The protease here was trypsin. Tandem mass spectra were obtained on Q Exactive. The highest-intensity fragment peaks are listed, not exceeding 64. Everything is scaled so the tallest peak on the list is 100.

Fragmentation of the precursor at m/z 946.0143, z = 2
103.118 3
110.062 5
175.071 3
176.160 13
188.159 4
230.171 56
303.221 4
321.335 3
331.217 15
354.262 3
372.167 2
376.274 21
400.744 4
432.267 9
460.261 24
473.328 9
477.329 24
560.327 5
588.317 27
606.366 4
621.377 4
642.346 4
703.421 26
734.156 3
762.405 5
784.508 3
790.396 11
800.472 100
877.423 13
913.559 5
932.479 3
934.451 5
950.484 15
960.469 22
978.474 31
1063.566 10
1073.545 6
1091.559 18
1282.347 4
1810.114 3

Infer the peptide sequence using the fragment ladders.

The precursor, m/z 946.0143 with charge state 2+, has neutral mass 1890.014 Da.

Here is the y series, read from the C-terminus and starting from water plus a proton (19.018):
y1 376.274: +357.256 = K(+229.16)
y2 477.329: +101.055 = T
y3 606.366: +129.037 = E
y4 703.421: +97.055 = P
y5 800.472: +97.051 = P
y6 913.559: +113.087 = L/I
Subtracting the last y ion from MH+: 977.46 = an unassigned stretch

b ladder (N-terminus first), start = proton (1.007):
b1 331.217: +330.210 = T with the terminal +229.16
b2 460.261: +129.044 = E
b3 588.317: +128.056 = Q
b? 790.396: +202.079 = possibly A + M, or T + T (order not shown)
b? 877.423: +87.027 = S
b? 978.474: +101.051 = T
b? 1091.559: +113.085 = L/I

The steps fix (+229.16)-TEQ[gap 202.079]STLPPETK(+229.16), where a mass stands for residues that they leave open. Mass does not tell L from I, so L stands for either.

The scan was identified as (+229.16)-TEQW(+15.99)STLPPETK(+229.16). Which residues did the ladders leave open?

W(+15.99) weighs 202.074, for the gap of 202.079.
Calculated mass 1890.014 Da; observed 1890.014 Da.

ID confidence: highly likely, 90%
Fragment assignments: tag ion (230.17) | a1 (303.22) | b1 (331.22) | y1 (376.27) | a2 (432.27) | b2 (460.26) | y2 (477.33) | a3 (560.33) | b3 (588.32) | y3 (606.37) | y4 (703.42) | b4 (790.40) | y5 (800.47) | b5 (877.42) | y6 (913.56) | a6 (950.48) | b6-H2O (960.47) | b6 (978.47) | a7 (1063.57) | b7-H2O (1073.55) | b7 (1091.56)